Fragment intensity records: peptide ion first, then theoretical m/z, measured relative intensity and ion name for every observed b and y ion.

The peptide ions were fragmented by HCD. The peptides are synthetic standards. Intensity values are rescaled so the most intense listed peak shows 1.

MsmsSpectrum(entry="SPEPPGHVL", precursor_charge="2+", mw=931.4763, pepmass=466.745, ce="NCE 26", ms2=[
    (132.102,0.01,"y1"),
    (185.092,0.28,"b2"),
    (231.170,0.03,"y2"),
    (261.655,0.03,"y5++"),
    (310.182,0.14,"y6++"),
    (314.135,0.29,"b3"),
    (351.664,0.16,"b7++"),
    (368.229,0.02,"y3"),
    (374.703,0.01,"y7++"),
    (401.198,0.08,"b8++"),
    (411.187,0.01,"b4"),
    (423.229,0.18,"y8++"),
    (425.251,0.03,"y4"),
    (508.240,0.01,"b5"),
    (522.303,0.19,"y5"),
    (565.262,0.01,"b6"),
    (619.356,1.00,"y6"),
    (702.321,0.07,"b7"),
    (748.399,0.06,"y7"),
    (801.389,0.01,"b8"),
    (845.452,0.01,"y8")
])

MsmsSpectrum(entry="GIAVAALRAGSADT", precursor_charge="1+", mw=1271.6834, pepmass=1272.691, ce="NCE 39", ms2=[
    (171.113,0.41,"b2"),
    (235.092,0.02,"y2"),
    (242.150,1.00,"b3"),
    (341.218,0.23,"b4"),
    (412.255,0.24,"b5"),
    (483.293,0.26,"b6"),
    (596.377,0.05,"b7"),
    (677.321,0.05,"y7"),
    (752.478,0.21,"b8"),
    (790.405,0.02,"y8"),
    (823.515,0.03,"b9"),
    (861.442,0.02,"y9"),
    (880.536,0.02,"b10"),
    (967.568,0.01,"b11"),
    (1031.548,0.02,"y11"),
    (1038.605,0.06,"b12"),
    (1102.585,0.02,"y12"),
    (1153.632,0.52,"b13")
])

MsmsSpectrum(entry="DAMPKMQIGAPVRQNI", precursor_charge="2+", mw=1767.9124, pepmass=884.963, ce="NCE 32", ms2=[
    (187.071,0.10,"b2"),
    (530.305,0.07,"y4"),
    (674.300,0.07,"b6"),
    (677.885,0.07,"y12++"),
    (726.411,1.00,"y13++"),
    (726.426,1.00,"y6"),
    (791.931,0.10,"y14++"),
    (797.463,0.11,"y7"),
    (802.359,0.05,"b7"),
    (827.450,0.06,"y15++"),
    (854.484,0.70,"y8"),
    (967.568,0.28,"y9"),
    (1095.627,0.28,"y10"),
    (1226.667,0.29,"y11"),
    (1354.762,0.05,"y12"),
    (1451.815,0.09,"y13")
])

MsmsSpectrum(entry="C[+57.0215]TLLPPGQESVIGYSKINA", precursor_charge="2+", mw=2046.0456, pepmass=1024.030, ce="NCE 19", ms2=[
    (262.086,0.07,"b2"),
    (317.182,0.01,"y3"),
    (375.170,0.63,"b3"),
    (445.277,0.02,"y4"),
    (488.254,0.60,"b4"),
    (532.309,0.07,"y5"),
    (585.307,0.03,"b5"),
    (752.394,0.11,"y7"),
    (780.407,1.00,"y15++"),
    (836.949,0.08,"y16++"),
    (865.478,0.05,"y8"),
    (867.439,0.02,"b8"),
    (922.485,0.06,"b17++"),
    (979.506,0.03,"b18++"),
    (1180.621,0.02,"y11"),
    (1182.582,0.05,"b11"),
    (1295.666,0.06,"b12"),
    (1352.688,0.01,"b13"),
    (1365.701,0.02,"y13"),
    (1462.754,0.08,"y14"),
    (1515.751,0.02,"b14"),
    (1559.806,0.91,"y15"),
    (1672.891,0.02,"y16")
])

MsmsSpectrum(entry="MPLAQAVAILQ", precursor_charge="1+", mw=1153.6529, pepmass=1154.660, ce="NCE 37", ms2=[
    (147.076,0.16,"y1"),
    (229.101,0.17,"b2"),
    (260.160,0.13,"y2"),
    (342.185,1.00,"b3"),
    (413.222,0.62,"b4"),
    (541.280,0.58,"b5"),
    (612.317,0.82,"b6"),
    (711.386,0.34,"b7"),
    (782.423,0.20,"b8")
])

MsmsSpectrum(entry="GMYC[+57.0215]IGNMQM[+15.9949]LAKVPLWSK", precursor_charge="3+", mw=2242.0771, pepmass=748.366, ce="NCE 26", ms2=[
    (147.113,0.05,"y1"),
    (189.069,0.12,"b2"),
    (234.145,0.08,"y2"),
    (352.133,0.16,"b3"),
    (420.224,0.07,"y3"),
    (512.163,0.13,"b4"),
    (625.247,0.11,"b5"),
    (630.361,0.27,"y5"),
    (658.873,0.05,"y11++"),
    (724.394,0.12,"y12++"),
    (729.429,0.05,"y6"),
    (781.415,0.17,"y13++"),
    (809.926,1.00,"y14++"),
    (857.524,0.02,"y7"),
    (866.468,0.53,"y15++"),
    (928.561,0.05,"y8"),
    (946.483,0.39,"y16++"),
    (1028.015,0.15,"y17++")
])

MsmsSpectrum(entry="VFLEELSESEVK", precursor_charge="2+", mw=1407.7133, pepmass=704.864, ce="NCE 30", ms2=[
    (147.113,0.12,"y1"),
    (246.181,0.10,"y2"),
    (247.144,1.00,"b2"),
    (360.228,0.15,"b3"),
    (375.224,0.04,"y3"),
    (462.256,0.15,"y4"),
    (489.271,0.05,"b4"),
    (581.796,0.06,"y10++"),
    (591.298,0.12,"y5"),
    (618.313,0.04,"b5"),
    (655.330,0.03,"y11++"),
    (678.330,0.51,"y6"),
    (731.397,0.03,"b6"),
    (791.415,0.39,"y7"),
    (920.457,0.60,"y8"),
    (1049.500,0.82,"y9"),
    (1162.584,0.88,"y10"),
    (1309.652,0.10,"y11")
])

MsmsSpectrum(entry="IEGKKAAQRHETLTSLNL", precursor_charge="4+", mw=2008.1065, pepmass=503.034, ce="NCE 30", ms2=[
    (132.102,1.00,"y1"),
    (186.120,0.14,"b5+++"),
    (243.134,0.24,"b2"),
    (246.145,0.20,"y2"),
    (450.581,0.21,"b12+++"),
    (485.263,0.06,"y13+++"),
    (488.276,0.21,"b13+++"),
    (521.958,0.25,"b14+++"),
    (550.969,0.57,"b15+++"),
    (560.323,0.11,"b10++"),
    (588.664,0.13,"b16+++"),
    (624.844,0.11,"b11++"),
    (626.678,0.27,"b17+++"),
    (675.368,0.23,"b12++"),
    (731.910,0.41,"b13++"),
    (782.434,0.28,"b14++"),
    (825.950,0.60,"b15++"),
    (882.492,0.17,"b16++")
])